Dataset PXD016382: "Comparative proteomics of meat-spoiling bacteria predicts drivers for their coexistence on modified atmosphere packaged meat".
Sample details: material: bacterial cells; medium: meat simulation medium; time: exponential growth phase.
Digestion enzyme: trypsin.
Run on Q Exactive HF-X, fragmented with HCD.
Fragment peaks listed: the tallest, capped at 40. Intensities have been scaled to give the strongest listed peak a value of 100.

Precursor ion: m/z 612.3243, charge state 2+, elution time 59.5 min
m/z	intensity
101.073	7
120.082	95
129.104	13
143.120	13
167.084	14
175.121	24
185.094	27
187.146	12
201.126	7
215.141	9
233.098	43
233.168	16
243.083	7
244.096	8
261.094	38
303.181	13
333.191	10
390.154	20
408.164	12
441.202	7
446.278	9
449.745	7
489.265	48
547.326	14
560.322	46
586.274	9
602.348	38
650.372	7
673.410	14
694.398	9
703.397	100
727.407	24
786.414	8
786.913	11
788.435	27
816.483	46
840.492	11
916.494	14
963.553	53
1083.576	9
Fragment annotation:
101.073 → imm. Q
120.082 → imm. F
175.121 → y1
187.146 → internal LT-28
215.141 → internal LT
233.098 → a2
243.083 → b2-18
261.094 → b2
303.181 → y2
390.154 → b3-18
408.164 → b3
489.265 → y3
602.348 → y4
703.397 → y5
816.483 → y6
963.553 → y7
Top candidate: EMFLTLWQR [99%]
Elemental formula: C57H86N14O14S
Calculated monoisotopic mass: 1222.6169 Da
Precursor mass error: +14.0 ppm
Share of listed intensity explained: 63%
Bond coverage: 7 of 8
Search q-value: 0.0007